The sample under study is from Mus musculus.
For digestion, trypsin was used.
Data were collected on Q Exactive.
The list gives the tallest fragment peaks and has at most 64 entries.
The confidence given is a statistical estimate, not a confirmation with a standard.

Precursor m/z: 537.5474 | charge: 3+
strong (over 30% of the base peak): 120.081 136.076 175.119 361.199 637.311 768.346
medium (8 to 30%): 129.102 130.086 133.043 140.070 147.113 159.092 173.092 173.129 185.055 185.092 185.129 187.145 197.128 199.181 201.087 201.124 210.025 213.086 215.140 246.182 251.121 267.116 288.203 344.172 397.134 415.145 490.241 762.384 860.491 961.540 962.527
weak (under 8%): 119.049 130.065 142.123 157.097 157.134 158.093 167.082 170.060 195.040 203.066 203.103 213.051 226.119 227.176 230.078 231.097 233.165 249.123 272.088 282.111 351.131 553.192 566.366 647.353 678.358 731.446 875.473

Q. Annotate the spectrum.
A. 120.08 Imm-F, 133.04 Imm-C(cam), 136.08 Imm-Y, 158.09 y1-NH3, 159.09 Imm-W, 175.12 y1, 185.06 internal SD-H2O, 203.07 internal SD, 203.10 a2, 213.09 b2-H2O, 231.10 b2, 344.17 y2-NH3, 361.20 y2, 415.15 b4-H2O, 490.24 y3, 637.31 y4, 768.35 y5

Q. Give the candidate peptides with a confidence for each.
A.
1. ETSDC[Carbamidomethyl]SYMFEWR: near certain

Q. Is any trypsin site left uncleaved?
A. Zero.